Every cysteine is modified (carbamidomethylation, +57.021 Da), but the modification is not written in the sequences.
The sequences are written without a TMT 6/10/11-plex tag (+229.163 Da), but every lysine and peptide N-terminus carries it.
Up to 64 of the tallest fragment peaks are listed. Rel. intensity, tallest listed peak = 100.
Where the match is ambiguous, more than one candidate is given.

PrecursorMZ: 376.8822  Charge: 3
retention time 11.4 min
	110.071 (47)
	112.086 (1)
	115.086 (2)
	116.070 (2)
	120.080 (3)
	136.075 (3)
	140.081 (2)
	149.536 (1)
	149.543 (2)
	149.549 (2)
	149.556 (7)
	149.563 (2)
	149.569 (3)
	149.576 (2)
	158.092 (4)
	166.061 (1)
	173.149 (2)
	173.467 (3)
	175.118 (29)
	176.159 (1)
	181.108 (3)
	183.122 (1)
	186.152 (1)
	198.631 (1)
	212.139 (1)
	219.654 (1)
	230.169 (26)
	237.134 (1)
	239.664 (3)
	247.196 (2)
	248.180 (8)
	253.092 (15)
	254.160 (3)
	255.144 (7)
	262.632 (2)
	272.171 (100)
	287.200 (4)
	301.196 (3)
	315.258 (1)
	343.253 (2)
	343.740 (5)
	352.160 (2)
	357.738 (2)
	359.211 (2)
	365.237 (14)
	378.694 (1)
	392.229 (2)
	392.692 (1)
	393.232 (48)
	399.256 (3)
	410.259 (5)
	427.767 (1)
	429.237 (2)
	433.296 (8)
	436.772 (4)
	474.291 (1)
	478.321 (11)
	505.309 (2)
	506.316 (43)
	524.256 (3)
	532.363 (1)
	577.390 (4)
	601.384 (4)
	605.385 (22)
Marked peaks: y1 +R = 175.12; y2 +P = 272.17; y4 +HD = 524.26; y4 2+ = 262.63; b1 +Y = 393.23; b2 +I = 506.32; b3 +V = 605.39; b5 2+ +HD = 429.24; y1-NH3 = 158.09; y2-H2O = 254.16; y2-NH3 = 255.14; a1 = 365.24; a2 = 478.32; a3 = 577.39; int(VH) = 237.13; int(HD) = 253.09; int(VHD) = 352.16; H immonium = 110.07; R-NH3 immonium = 112.09; Y immonium = 136.08; cleaved tag = 230.17
Suggested sequence: YIVHDPR, 95%
Formula: C49[13C]4H82N13[15N]O13
Calculated monoisotopic mass: 1127.6290 Da
Matched intensity: 78%
Cleavages seen: 5 of 6
Organism: Chaetomium thermophilum
Precursor neutral mass: 1127.625 Da
Stretches of unproven order: H4-D5

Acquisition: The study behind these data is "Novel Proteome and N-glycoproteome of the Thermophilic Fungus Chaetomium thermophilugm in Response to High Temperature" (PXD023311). Sample organism: Thermochaetoides thermophila. The sample: strain: CGMCC 3.17990; material: mycelium; medium: CCM medium; time: 3 days growth; temperature: 30, 50 and 55 °C mixed in one TMT set; fraction: 8. The enzyme used for digestion was trypsin. Acquired on Q Exactive Plus with HCD.